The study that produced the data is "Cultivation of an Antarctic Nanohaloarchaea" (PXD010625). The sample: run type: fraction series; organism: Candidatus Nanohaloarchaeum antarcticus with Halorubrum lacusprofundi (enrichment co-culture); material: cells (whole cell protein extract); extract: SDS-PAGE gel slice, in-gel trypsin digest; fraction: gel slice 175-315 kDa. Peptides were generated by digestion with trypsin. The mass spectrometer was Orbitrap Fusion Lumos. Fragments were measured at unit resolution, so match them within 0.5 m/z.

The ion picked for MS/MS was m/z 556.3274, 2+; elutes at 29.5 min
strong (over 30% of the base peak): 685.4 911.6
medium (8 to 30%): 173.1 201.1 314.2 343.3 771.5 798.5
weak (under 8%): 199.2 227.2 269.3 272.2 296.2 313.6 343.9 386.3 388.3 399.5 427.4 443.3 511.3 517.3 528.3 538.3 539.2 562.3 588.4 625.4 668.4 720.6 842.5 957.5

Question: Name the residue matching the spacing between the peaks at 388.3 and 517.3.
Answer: A gap of 129.0 fits glutamate (E), residue mass 129.0.

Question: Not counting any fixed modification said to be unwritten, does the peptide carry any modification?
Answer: No, none to report.

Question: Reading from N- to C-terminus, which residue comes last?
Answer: R, that is, arginine.

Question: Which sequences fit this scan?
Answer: TVIIPAENVR (prob. 99%)

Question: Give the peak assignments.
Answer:
173.1: a_2
201.1: b_2
296.2: b_3-H2O
314.2: b_3
343.3: y_6++
388.3: y_3
427.4: b_4
517.3: y_4
588.4: y_5
668.4: y_6-NH3
685.4: y_6
798.5: y_7
911.6: y_8

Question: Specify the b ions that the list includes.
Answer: b2, b3 and b4.

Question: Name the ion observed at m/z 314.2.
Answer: m/z 314.2 corresponds to b_3, i.e. the first 3 residues (TVI), charge 1+.